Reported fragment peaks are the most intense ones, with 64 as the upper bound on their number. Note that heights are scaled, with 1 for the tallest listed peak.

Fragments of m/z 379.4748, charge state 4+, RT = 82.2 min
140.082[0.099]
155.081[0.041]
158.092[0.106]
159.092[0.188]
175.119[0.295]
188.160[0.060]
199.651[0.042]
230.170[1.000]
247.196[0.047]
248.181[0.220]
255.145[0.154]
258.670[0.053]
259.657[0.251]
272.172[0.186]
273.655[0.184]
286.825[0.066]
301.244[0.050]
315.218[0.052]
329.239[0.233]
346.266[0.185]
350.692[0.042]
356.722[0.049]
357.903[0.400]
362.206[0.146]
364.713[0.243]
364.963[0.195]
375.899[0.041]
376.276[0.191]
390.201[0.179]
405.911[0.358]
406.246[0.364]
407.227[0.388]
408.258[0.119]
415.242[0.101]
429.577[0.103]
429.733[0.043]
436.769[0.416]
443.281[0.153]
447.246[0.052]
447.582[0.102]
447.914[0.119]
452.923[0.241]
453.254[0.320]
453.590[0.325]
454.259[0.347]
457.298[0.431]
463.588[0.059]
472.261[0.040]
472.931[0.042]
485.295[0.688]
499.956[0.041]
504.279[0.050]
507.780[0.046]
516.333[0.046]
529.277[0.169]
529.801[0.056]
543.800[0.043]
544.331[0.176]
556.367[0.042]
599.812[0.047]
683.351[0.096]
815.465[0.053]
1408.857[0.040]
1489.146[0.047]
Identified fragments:
ion	m/z
y1 +R	175.119
y2 +P	272.172
y3 2+ +K(tmt)	315.218
y4 2+ +W	408.258
y5 2+ +G	436.769
y6 2+ +P	485.295
y7 3+ +R	375.899
b1 +(tmt)-C(cam)	390.201
b2 2+ +R	273.655
b4 2+ +PG	350.692
b6 3+ +WK(tmt)	415.242
y1-NH3	158.092
y2-NH3	255.145
b2-NH3	529.277
b4-NH3	683.351
a1	362.206
imm W	159.092
tag ion	230.170
Possible sequences:
#1 (tmt)-C(cam)RPGWK(tmt)PR | 99%
Molecular formula: C62[13C]8H113N19[15N]2O14S
Matched intensity: 39%
Bonds covered: 7 of 7

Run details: Sample origin: Homo sapiens. Conditions of this sample: material: lung tissue; clinical group: never-smoker lung adenocarcinoma without EGFR or ALK alteration; extract: tryptic peptides, high-pH reversed-phase fraction, global proteome; fraction: 16. enzyme=trypsin. Instrument = Q Exactive; fragmentation = HCD.